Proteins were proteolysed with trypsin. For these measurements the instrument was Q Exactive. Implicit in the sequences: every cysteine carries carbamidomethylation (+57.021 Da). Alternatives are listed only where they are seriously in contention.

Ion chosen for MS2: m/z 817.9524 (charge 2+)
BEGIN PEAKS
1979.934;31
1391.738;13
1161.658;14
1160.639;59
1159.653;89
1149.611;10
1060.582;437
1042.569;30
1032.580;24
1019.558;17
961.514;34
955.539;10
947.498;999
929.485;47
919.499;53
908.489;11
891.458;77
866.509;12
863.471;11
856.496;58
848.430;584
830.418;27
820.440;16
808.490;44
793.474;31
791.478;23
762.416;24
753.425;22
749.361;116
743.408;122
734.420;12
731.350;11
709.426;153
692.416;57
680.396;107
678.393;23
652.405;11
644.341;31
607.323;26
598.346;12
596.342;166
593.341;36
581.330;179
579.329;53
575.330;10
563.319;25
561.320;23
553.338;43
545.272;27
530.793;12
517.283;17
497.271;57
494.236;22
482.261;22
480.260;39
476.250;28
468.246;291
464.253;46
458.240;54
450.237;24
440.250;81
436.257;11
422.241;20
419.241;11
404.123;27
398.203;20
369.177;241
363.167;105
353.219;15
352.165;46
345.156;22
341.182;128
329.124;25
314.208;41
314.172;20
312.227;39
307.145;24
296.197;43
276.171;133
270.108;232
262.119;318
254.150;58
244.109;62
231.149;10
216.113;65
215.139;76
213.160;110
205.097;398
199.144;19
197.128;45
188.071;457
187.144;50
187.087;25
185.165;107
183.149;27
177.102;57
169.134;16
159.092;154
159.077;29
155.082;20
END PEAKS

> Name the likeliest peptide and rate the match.
#1 GFFKPGDVVIVLTGW: 0.99

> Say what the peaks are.
| m/z | ion |
|---|---|
| 155.082 | internal-PG |
| 159.077 | internal-TG |
| 159.092 | Imm-W |
| 177.102 | a_2 |
| 185.165 | internal-VI-CO |
| 187.087 | b_2-H2O |
| 187.144 | internal-LT-CO |
| 197.128 | internal-LT-H2O |
| 199.144 | internal-VV |
| 205.097 | b_2 |
| 213.160 | internal-VI |
| 215.139 | internal-LT |
| 244.109 | y_2-H2O |
| 262.119 | y_2 |
| 270.108 | internal-PGD |
| 276.171 | internal-FK |
| 296.197 | internal-VLT-H2O |
| 312.227 | internal-VVI |
| 314.172 | internal-DVV |
| 314.208 | internal-VLT |
| 345.156 | y_3-H2O |
| 352.165 | b_3 |
| 363.167 | y_3 |
| 369.177 | internal-PGDV |
| 398.203 | internal-KPGD |
| 458.240 | y_4-H2O |
| 468.246 | internal-PGDVV |
| 476.250 | y_4 |
| 480.260 | b_4 |
| 530.793 | b_10^2+ |
| 581.330 | internal-PGDVVI |
| 678.393 | b_13-H2O^2+ |
| 731.350 | b_7-H2O |
| 749.361 | b_7 |
| 820.440 | a_8 |
| 830.418 | b_8-H2O |
| 848.430 | b_8 |
| 919.499 | a_9 |
| 929.485 | b_9-H2O |
| 947.498 | b_9 |
| 1032.580 | a_10 |
| 1042.569 | b_10-H2O |
| 1060.582 | b_10 |
| 1159.653 | b_11 |